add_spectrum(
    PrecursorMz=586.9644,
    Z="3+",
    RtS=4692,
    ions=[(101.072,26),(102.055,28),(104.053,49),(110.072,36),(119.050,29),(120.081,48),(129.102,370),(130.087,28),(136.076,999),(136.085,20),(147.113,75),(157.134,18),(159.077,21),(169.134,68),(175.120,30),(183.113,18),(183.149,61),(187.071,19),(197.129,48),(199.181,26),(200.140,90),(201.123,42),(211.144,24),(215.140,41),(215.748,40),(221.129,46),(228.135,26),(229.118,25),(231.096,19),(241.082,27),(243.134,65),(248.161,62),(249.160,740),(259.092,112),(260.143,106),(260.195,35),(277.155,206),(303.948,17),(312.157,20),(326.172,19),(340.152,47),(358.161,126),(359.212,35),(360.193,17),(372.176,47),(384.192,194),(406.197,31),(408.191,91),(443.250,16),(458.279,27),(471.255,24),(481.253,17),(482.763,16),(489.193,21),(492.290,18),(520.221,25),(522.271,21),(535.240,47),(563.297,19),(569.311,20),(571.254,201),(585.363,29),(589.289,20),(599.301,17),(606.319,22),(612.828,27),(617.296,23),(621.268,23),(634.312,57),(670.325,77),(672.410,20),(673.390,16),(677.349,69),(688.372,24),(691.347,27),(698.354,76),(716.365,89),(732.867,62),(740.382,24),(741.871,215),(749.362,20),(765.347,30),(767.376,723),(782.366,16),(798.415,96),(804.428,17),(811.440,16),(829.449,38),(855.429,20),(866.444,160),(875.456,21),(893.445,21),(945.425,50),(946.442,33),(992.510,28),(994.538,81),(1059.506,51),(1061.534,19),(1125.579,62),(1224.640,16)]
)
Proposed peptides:
1. YLEEVMKVPVYC(cam)TK [99%]
Modifications: carbamidomethylation on C12 | Mass error: -1.0 ppm | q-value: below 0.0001 | From protein: Phosphoacetylglucosamine mutase (Pgm3, Q9CYR6) | Precursor neutral mass: 1757.871 Da | Residues whose order the peaks leave open: none
Peak assignments: imm. E (102.055), imm. M (104.053), y1-H2O (129.102), y1-NH3 (130.087), imm. Y (136.076), y1 (147.113), internal VP-CO (169.134), internal VP (197.129), internal EV-CO (201.123), internal LE-CO (215.140), internal EV (229.118), internal EE-CO (231.096), internal EE-H2O (241.082), internal LE (243.134), y2 (248.161), a2 (249.160), internal EE (259.092), internal MK (260.143), b2 (277.155), internal EEV-H2O (340.152), internal EEV (358.161), internal VMK (359.212), internal PVY (360.193), internal LEE (372.176), y6 2+ (384.192), b3 (406.197), y3 (408.191), internal VMKV (458.279), internal PVYC(cam) (520.221), b4 (535.240), y9 2+ (563.297), y4 (571.254), y10 2+ (612.828), internal PVYC(cam)T (621.268), b5 (634.312), y5 (670.325), y11 2+ (677.349), y12-H2O 2+ (732.867), y12 2+ (741.871), y6-H2O (749.362), b6 (765.347), y6 (767.376), y13 2+ (798.415), y7 (866.444), b7 (893.445), b8 (992.510), y8 (994.538), y9 (1125.579), y10 (1224.640)

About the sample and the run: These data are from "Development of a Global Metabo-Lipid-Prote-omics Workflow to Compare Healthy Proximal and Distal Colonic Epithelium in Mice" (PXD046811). Sample organism: Mus musculus. Sample details: genotype: wild type; health: healthy. The digestion used trypsin. How were the spectra acquired? On Q Exactive HF-X, using HCD.